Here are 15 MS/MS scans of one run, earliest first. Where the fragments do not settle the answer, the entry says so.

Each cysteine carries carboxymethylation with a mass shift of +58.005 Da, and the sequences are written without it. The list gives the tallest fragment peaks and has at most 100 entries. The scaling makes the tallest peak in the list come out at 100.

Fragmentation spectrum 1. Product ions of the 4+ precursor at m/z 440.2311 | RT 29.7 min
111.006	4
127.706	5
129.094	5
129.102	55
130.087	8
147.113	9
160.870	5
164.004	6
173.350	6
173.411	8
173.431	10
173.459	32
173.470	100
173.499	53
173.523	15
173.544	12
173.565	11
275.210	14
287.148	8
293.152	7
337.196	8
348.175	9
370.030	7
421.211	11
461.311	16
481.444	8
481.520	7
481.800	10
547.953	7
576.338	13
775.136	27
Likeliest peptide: KKPNEDEVNQDSVKK - 0.90
Modified residues: none; Monoisotopic mass: 1756.8955 Da; Matched intensity: 27%; Bonds covered: 6 of 14; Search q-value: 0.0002; Precursor neutral mass: 1756.895 Da
Fragment ions: 129.102 b2^2, 461.311 y4, 275.210 y2, 576.338 y5, 421.211 b7^2, 147.113 y1, 348.175 b6-NH3^2, 130.087 y1-NH3

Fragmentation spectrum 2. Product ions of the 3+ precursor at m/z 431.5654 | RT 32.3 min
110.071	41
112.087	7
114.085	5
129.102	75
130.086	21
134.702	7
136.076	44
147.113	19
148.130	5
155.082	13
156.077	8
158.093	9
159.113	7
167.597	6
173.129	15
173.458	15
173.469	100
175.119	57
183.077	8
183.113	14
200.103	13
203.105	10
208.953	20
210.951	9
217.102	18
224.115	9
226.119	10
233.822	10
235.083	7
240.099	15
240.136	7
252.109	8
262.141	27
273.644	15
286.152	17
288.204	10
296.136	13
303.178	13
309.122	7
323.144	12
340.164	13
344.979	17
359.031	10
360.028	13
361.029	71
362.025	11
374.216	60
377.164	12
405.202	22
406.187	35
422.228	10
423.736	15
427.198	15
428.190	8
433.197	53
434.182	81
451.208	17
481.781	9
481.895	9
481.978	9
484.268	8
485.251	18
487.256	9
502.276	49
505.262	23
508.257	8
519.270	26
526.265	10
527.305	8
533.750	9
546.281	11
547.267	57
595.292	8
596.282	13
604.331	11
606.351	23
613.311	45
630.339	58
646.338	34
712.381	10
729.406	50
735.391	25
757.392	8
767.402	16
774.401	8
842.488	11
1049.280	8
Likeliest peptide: QANHIVQQAQR - 0.99
Modified residues: none; Monoisotopic mass: 1291.6745 Da; Matched intensity: 45%; Bonds covered: 8 of 10; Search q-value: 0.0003; Precursor neutral mass: 1291.674 Da
Fragment ions: 434.182 b4-NH3, 374.216 y3, 630.339 y5, 547.267 b5-NH3, 175.119 y1, 433.197 b4-H2O, 729.406 y6, 502.276 y4, 613.311 y5-NH3, 110.071 Imm-H, 646.338 b6-NH3, 217.102 b4-H2O^2, 485.251 y4-NH3, 451.208 b4, 286.152 a3, 273.644 b5-H2O^2, 303.178 y2, 296.136 b3-H2O, 200.103 b2, 842.488 y7, 546.281 b5-H2O, 712.381 y6-NH3, 158.093 y1-NH3, 487.256 b9-NH3^2, 224.115 NH-CO internal, 774.401 b7-NH3, 183.077 b2-NH3, 252.109 NH internal, 484.268 y4-H2O, 112.087 Imm-R-NH3

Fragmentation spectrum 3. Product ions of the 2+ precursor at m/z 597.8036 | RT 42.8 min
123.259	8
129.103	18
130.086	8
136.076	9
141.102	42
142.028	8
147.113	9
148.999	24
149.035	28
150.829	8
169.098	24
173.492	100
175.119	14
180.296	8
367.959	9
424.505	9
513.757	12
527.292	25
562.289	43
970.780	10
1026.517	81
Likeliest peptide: APPATETPGPEK - 0.90
Modified residues: none; Monoisotopic mass: 1193.5928 Da; Matched intensity: 53%; Bonds covered: 4 of 11; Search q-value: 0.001; Precursor neutral mass: 1193.593 Da
Fragment ions: 1026.517 y10, 562.289 y11^2, 141.102 a2, 527.292 y5, 169.098 b2, 129.103 y1-H2O, 513.757 y10^2, 147.113 y1, 130.086 y1-NH3

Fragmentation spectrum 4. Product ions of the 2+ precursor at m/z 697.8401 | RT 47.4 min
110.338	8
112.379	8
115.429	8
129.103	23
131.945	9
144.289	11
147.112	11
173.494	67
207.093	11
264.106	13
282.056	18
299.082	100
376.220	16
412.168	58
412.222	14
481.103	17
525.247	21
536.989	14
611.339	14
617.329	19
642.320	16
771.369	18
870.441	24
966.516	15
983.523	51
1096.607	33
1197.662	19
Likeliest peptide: CHLLVEHETQK - 0.99
Modified residues: only the fixed ones; Monoisotopic mass: 1393.6660 Da; Matched intensity: 61%; Bonds covered: 8 of 10; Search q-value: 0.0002; Precursor neutral mass: 1393.666 Da
Fragment ions: 299.082 b2, 412.168 b3, 983.523 y8, 1096.607 y9, 870.441 y7, 129.103 y1-H2O, 525.247 b4, 617.329 y10^2, 771.369 y6, 376.220 y3, 642.320 y5, 147.112 y1

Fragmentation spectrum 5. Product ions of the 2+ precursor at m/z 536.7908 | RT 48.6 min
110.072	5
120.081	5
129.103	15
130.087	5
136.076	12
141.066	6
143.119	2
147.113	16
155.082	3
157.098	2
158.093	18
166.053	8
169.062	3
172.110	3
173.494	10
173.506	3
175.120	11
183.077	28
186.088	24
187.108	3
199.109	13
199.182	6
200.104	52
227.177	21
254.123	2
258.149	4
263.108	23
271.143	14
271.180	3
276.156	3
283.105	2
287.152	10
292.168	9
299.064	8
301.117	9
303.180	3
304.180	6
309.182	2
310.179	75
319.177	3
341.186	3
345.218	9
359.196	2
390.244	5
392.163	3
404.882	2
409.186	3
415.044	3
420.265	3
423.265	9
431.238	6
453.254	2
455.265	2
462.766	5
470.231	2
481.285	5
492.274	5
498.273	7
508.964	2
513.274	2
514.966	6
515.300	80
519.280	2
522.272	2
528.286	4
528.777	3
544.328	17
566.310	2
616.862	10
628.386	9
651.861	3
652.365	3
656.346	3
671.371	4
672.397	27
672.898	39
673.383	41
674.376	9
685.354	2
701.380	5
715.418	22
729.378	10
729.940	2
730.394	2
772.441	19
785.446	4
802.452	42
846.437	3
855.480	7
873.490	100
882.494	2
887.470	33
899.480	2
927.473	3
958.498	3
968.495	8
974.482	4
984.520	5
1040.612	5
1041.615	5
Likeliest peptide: AQASSIPVGSR - 0.99
Modified residues: none; Monoisotopic mass: 1071.5673 Da; Matched intensity: 38%; Bonds covered: 7 of 10; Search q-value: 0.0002; Precursor neutral mass: 1071.567 Da
Fragment ions: 873.490 y9, 515.300 y5, 200.104 b2, 802.452 y8, 183.077 b2-NH3, 715.418 y7, 158.093 y1-NH3, 271.143 b3, 175.120 y1, 628.386 y6, 855.480 y9-H2O, 498.273 y5-NH3, 984.520 y10-NH3, 492.274 y10-H2O^2, 528.286 precursor-NH3^2, 172.110 a2, 319.177 y3, 341.186 PVGS internal, 359.196 ASSI internal
Probably co-isolated: NADVELQQR, charge 2, m/z 536.77; its peaks: 186.088 b2, 301.117 b3, 303.180 y2, 431.238 y3, 544.328 y4, 772.441 y6, 887.470 y7

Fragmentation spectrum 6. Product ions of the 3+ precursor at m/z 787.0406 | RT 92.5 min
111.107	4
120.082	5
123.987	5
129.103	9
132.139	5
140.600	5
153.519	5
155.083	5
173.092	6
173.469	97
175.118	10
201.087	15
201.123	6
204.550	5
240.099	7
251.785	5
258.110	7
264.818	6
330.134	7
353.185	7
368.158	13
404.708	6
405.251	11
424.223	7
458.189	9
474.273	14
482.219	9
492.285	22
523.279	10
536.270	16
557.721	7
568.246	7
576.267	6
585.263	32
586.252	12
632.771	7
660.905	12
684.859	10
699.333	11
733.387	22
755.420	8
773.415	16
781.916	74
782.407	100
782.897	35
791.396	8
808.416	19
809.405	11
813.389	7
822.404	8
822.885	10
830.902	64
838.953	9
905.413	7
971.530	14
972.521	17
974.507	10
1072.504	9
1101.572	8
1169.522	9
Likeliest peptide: EAANEALARPRPHSDDYSTMK - 0.60; none of these - 0.40
Precursor neutral mass: 2358.100 Da
Fragment ions: 830.902 y14^2, 808.416 b15^2, 201.087 b2, 368.158 b4-H2O, 586.252 b6, 699.333 b7, 129.103 y1-H2O, 822.404 y14-NH3^2, 568.246 b6-H2O, 173.092 a2

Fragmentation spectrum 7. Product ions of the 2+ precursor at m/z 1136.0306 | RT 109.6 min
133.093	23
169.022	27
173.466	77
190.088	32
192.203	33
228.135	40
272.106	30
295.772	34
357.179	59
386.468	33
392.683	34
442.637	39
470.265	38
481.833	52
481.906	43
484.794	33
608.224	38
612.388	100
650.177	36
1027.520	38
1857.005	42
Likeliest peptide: NIELICQENEGENDPVLQR - 0.90
Modified residues: only the fixed ones; Monoisotopic mass: 2270.0485 Da; Matched intensity: 31%; Bonds covered: 5 of 18; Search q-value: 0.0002; Precursor neutral mass: 2270.047 Da
Fragment ions: 612.388 y5, 357.179 b3, 228.135 b2, 470.265 b4, 1027.520 y9

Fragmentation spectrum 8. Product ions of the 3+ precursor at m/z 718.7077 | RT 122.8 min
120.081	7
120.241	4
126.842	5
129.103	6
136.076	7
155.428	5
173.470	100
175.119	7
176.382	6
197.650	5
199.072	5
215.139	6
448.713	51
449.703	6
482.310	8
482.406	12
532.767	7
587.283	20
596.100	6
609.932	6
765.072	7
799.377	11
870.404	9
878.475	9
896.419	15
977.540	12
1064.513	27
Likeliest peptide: TPTVPDLPGVLPAPPDGPEER - 0.90
Modified residues: none; Monoisotopic mass: 2153.1004 Da; Matched intensity: 38%; Bonds covered: 6 of 20; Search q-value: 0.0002; Precursor neutral mass: 2153.101 Da
Fragment ions: 448.713 y8^2, 1064.513 y10, 587.283 y5, 896.419 y8, 977.540 b10, 878.475 b9, 175.119 y1

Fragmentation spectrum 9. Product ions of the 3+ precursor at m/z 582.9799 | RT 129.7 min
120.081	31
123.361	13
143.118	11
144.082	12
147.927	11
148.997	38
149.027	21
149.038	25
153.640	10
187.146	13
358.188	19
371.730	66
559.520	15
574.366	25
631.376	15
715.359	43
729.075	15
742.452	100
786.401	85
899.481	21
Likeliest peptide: (+42.01)-M(+15.99)LWFQGAIPAAIATAK - 0.60; none of these - 0.40
Precursor neutral mass: 1745.918 Da
Fragment ions: 742.452 y8, 371.730 y8^2, 120.081 Imm-F, 574.366 y6

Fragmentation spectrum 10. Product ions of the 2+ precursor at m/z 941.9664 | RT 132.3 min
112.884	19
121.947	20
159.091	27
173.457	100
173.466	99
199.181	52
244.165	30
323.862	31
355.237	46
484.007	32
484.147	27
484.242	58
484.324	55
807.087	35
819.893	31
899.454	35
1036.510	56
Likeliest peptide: LIQFCAIDELGTNYPK - 0.60; none of these - 0.40
Precursor neutral mass: 1881.918 Da
Fragment ions: 1036.510 y9, 199.181 a2, 355.237 b3, 819.893 y14-H2O^2, 244.165 y2

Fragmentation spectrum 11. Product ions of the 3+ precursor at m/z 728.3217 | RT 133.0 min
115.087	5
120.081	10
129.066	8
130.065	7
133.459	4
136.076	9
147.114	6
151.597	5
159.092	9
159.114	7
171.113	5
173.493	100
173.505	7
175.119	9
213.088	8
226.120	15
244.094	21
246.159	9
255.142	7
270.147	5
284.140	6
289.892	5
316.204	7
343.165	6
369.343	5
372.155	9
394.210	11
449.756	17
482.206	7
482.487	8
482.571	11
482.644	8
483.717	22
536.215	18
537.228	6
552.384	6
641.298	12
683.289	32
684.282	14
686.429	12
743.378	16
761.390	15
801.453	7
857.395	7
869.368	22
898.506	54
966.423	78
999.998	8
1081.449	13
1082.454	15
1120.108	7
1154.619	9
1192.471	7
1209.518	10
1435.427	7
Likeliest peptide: GAQDPTAFSVQDPWFCEAR - 0.99
Modified residues: only the fixed ones; Monoisotopic mass: 2181.9426 Da; Matched intensity: 40%; Bonds covered: 11 of 18; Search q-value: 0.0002; Precursor neutral mass: 2181.943 Da
Fragment ions: 966.423 y7, 683.289 y5, 869.368 y6, 483.717 y7^2, 536.215 y4, 1082.454 y8+i, 1081.449 y8, 641.298 b7, 1209.518 y9, 120.081 Imm-F, 372.155 b4, 175.119 y1, 246.159 y2, 159.092 Imm-W, 129.066 b2, 1192.471 y9-NH3, 857.395 b9-H2O, 343.165 VQD internal, 270.147 PTA internal
Probably co-isolated: TPSFGISAPQVSIPDVNVNLK, charge 3, m/z 728.40; its peaks: 147.114 y1, 686.429 y6, 761.390 b8, 801.453 y7, 898.506 y8

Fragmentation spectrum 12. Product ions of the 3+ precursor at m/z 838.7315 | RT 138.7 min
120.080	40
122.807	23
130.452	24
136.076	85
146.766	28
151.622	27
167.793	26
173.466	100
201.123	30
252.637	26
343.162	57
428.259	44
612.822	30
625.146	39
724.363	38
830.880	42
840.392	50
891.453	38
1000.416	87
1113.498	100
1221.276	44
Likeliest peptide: VENILLNDGGNYVLCDFGSATNK - 0.60; none of these - 0.40
Precursor neutral mass: 2513.173 Da
Fragment ions: 1113.498 y10, 1000.416 y9, 136.076 Imm-Y, 343.162 b3, 120.080 Imm-F, 724.363 y7, 201.123 a2

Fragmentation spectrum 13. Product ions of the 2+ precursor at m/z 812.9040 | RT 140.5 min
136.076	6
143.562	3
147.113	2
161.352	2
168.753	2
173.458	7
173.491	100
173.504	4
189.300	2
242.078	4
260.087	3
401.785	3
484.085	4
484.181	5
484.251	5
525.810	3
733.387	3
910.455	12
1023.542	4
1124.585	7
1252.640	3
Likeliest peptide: DGSLQTLSCGFGILR - 0.90
Modified residues: only the fixed ones; Monoisotopic mass: 1623.7927 Da; Matched intensity: 18%; Bonds covered: 5 of 14; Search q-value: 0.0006; Precursor neutral mass: 1623.793 Da
Fragment ions: 910.455 y8, 1124.585 y10, 242.078 b3-H2O, 1023.542 y9, 1252.640 y11, 260.087 b3

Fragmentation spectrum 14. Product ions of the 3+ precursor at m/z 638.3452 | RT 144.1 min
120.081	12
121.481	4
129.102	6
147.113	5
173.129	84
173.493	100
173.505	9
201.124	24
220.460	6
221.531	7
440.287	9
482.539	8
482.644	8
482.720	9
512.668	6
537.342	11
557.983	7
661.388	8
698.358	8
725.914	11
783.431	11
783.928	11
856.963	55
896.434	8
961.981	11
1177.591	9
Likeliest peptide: TVFDEAIRAVLCPPPVK - 0.99
Modified residues: only the fixed ones; Monoisotopic mass: 1912.0128 Da; Matched intensity: 57%; Bonds covered: 8 of 16; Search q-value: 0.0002; Precursor neutral mass: 1912.014 Da
Fragment ions: 173.129 a2, 856.963 y15^2, 201.124 b2, 120.081 Imm-F, 725.914 y13^2, 537.342 y5, 783.928 y14^2+i, 783.431 y14^2, 440.287 y4, 661.388 y12^2, 698.358 y6, 129.102 y1-H2O, 147.113 y1

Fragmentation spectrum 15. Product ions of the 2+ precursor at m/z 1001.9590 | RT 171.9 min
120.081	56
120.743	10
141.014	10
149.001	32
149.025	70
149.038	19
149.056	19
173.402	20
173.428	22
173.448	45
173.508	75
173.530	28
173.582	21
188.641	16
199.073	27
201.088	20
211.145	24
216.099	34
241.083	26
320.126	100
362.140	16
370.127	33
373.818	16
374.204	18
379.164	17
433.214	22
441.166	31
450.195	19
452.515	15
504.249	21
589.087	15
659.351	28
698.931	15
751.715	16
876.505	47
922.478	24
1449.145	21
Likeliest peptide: (-17.03)-QEEAEDPACIPIFWVSK - 0.90
Modified residues: cyclisation to pyroglutamate on the N-terminus; Monoisotopic mass: 2001.9030 Da; Matched intensity: 18%; Bonds covered: 4 of 16; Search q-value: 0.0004; Precursor neutral mass: 2001.903 Da
Fragment ions: 120.081 Imm-F, 876.505 y7, 370.127 b3, 441.166 b4, 241.083 b2

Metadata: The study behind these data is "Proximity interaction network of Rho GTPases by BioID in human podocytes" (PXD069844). Sample source (organism): Homo sapiens. Experimental condition: material: immortalized podocytes, streptavidin pulldown; treatment: BioID bait Rac1; genotype: wild type. The proteins underwent trypsin digestion. What were the spectra measured on? Orbitrap Fusion.